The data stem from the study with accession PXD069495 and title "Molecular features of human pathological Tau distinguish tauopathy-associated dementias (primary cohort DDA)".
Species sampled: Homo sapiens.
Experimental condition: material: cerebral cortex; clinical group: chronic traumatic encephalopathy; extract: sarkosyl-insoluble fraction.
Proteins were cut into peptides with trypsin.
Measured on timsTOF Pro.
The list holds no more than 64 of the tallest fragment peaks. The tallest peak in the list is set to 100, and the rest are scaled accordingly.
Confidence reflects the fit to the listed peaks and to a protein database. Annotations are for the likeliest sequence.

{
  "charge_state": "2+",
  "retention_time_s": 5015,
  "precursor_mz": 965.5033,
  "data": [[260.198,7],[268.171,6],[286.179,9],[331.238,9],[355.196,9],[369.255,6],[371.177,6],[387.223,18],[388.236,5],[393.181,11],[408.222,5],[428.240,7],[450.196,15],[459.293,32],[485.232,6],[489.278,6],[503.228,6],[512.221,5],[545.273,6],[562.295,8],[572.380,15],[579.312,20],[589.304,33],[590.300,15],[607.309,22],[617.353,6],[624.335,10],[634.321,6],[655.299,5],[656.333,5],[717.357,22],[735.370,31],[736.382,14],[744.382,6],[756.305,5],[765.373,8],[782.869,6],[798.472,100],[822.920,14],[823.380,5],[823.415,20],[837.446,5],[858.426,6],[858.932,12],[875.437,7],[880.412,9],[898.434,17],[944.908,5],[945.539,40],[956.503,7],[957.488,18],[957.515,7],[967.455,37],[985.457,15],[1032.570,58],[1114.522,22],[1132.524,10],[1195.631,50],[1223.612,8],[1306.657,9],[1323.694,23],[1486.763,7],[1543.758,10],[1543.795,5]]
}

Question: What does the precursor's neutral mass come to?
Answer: The expression (m/z − 1.00728) × 2 evaluates to 1928.992 Da.

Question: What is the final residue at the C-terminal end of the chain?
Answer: That is lysine (K).

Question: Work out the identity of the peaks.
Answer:
  260.198 y(2)
  331.238 y(3)
  459.293 y(5)
  572.380 y(6)
  798.472 y(8)
  945.539 y(9)
  1032.570 y(10)
  1195.631 y(11)
  1323.694 y(12)
  1486.763 y(13)
  1543.795 y(14)
  822.920 y(15)++
  858.426 y(16)++
  286.179 b(3)
  387.223 b(4)
  607.309 b(6)
  735.370 b(7)
  898.434 b(8)
  985.457 b(9)
  1132.524 b(10)
  1306.657 y(12)-NH3
  268.171 b(3)-H2O
  589.304 b(6)-H2O
  717.357 b(7)-H2O
  880.412 b(8)-H2O
  967.455 b(9)-H2O
  1114.522 b(10)-H2O
  579.312 a(6)
  956.503 precursor-H2O++
  450.196 internal TGYQ
  823.415 y(15)++ M+1

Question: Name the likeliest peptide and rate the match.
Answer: TLATGYQYSFPELGAALK
How sure: almost certain

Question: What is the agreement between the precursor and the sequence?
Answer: The calculated value is m/z 965.5015, and the resulting error is +1.9 ppm.

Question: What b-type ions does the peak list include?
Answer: b3, b4, b6, b7, b8, b9 and b10.

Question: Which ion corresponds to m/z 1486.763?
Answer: The signal at m/z 1486.763 corresponds to y(13), namely the last 13 residues (YQYSFPELGAALK), charge 1+.

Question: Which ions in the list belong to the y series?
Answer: y2, y3, y5, y6, y8, y9, y10, y11, y12, y13, y14, y15 and y16.